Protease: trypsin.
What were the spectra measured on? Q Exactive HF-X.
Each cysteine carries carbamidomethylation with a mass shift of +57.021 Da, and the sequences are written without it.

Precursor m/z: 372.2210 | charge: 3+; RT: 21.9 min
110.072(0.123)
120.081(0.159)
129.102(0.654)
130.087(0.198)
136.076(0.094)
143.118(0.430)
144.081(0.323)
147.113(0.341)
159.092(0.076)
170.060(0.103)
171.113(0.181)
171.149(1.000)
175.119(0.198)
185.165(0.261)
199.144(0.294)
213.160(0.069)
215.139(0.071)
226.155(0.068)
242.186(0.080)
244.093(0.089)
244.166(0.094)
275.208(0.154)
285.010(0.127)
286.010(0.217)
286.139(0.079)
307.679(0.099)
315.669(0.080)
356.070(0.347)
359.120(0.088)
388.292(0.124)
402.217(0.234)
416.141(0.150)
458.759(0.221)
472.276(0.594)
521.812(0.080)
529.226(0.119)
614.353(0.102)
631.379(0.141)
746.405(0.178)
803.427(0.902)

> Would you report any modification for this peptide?
No, nothing to report.

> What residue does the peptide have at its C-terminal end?
K, lysine.

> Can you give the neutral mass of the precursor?
(m/z − 1.00728) × 3 = 1113.641 Da.

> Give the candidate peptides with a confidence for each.
1. VVLGDQDLKK (99%)

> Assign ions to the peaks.
129.10 y1-H2O; 130.09 y1-NH3; 143.12 internal-LG-CO; 147.11 y1; 171.11 internal-LG; 171.15 a2; 185.17 internal-VL-CO; 199.14 b2; 213.16 internal-VL; 242.19 internal-LK; 244.09 internal-DQ; 275.21 y2; 286.14 internal-LGD; 307.68 y5-NH3^2+; 359.12 internal-DQD; 388.29 y3; 402.22 y7^2+; 416.14 internal-GDQD; 458.76 y8^2+; 614.35 y5-NH3; 631.38 y5; 746.41 y6; 803.43 y7

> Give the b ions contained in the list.
b2.

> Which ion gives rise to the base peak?
The ion at m/z 171.149 is a2, corresponding to the first 2 residues (VV), charge 1+, minus CO.

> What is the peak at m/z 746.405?
You are looking at y6 at m/z 746.405, which corresponds to the last 6 residues (DQDLKK), charge 1+.

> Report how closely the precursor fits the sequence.
The calculated m/z equals 372.2204; accordingly, the error equals +1.6 ppm.